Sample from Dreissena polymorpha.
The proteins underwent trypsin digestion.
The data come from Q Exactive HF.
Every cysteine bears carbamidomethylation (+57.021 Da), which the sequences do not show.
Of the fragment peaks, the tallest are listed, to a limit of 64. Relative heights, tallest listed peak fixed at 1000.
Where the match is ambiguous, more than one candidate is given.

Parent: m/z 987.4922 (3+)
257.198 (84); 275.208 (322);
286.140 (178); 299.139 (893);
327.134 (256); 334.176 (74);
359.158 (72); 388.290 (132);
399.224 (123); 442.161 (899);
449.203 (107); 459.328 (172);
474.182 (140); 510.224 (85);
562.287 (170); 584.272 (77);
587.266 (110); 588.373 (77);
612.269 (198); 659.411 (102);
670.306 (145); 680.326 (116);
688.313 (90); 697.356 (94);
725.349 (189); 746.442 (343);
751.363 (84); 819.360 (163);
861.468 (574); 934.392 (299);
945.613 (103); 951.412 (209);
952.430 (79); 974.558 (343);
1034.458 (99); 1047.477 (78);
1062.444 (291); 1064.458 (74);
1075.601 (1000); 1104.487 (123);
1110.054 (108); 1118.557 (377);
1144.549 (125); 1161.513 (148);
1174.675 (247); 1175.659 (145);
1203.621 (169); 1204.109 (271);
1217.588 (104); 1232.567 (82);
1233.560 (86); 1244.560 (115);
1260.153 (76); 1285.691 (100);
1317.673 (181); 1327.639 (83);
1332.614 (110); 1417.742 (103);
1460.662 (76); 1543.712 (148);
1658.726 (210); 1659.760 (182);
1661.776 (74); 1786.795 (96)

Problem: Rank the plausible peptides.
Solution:
#1 YYDLGLPYRDATDDQVTIDSAEAIKK	confident, 99%

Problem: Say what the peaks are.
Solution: 275.208 y2, 388.290 y3, 459.328 y4, 588.373 y5, 659.411 y6, 746.442 y7, 861.468 y8, 974.558 y9, 1075.601 y10, 1174.675 y11, 1417.742 y13, 1118.557 y20^2+, 1203.621 y22^2+, 1260.153 y23^2+, 1317.673 y24^2+, 327.134 b2, 442.161 b3, 612.269 b5, 725.349 b6, 1327.639 b11, 1543.712 b13, 1658.726 b14, 1786.795 b15, 257.198 y2-H2O, 1285.691 y12-NH3, 1110.054 y20-NH3^2+, 562.287 b9-H2O^2+, 299.139 a2, 584.272 a5, 697.356 a6, 286.140 internal DLG, 359.158 internal SAEA, 399.224 internal DLGL, 449.203 internal YDLG

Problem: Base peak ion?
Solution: m/z 1075.601 = y10; the last 10 residues (TIDSAEAIKK), charge 1+.